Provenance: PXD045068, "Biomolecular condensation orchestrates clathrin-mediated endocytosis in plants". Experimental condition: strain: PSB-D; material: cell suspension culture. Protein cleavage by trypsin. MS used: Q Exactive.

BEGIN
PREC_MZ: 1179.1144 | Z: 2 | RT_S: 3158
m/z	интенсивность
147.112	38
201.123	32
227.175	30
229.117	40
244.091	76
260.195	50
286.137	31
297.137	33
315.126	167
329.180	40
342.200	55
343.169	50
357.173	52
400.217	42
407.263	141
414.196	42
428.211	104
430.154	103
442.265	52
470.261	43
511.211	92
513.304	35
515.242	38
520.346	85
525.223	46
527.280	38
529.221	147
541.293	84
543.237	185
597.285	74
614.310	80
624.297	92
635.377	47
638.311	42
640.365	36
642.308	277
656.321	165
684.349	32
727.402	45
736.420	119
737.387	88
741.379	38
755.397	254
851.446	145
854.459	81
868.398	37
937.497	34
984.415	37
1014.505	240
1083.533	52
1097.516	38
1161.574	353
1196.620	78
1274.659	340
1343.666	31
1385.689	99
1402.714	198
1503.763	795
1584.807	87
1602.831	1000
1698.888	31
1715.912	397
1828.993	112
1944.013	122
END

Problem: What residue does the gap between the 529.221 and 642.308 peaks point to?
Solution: Spacing 113.087 -> leucine or isoleucine (L/I), residue mass 113.084.

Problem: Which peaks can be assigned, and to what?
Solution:
- y1, 147.112
- y2, 260.195
- y3, 407.263
- y4, 520.346
- y5, 635.377
- y6, 736.420
- y7, 851.446
- y8, 1014.505
- y9, 1161.574
- y10, 1274.659
- y11, 1402.714
- y12, 1503.763
- y13, 1602.831
- y14, 1715.912
- y15, 1828.993
- y16, 1944.013
- b3, 286.137
- b5, 414.196
- b6, 529.221
- b7, 642.308
- b9, 854.459
- y11-NH3, 1385.689
- y13-H2O, 1584.807
- y14-NH3, 1698.888
- b6-H2O, 511.211
- b7-H2O, 624.297
- b10-H2O, 937.497
- a7, 614.310
- VT internal, 201.123
- LI internal, 227.175
- DL internal, 229.117
- DAG internal, 244.091
- DAGA internal, 315.126
- VTQ internal, 329.180
- DLI internal, 342.200
- GADL internal, 357.173
- IVTQ internal, 442.265

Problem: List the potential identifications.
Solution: VDAGADLIVTQLFYDTDIFLK
Probability correct: 0.99

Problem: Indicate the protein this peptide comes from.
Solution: Methylenetetrahydrofolate reductase (NADH) 1 (MTHFR1, Q9SE60), residues 183 to 203.

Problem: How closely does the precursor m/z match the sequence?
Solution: The deviation from the calculated m/z of 1179.1174 is -2.5 ppm.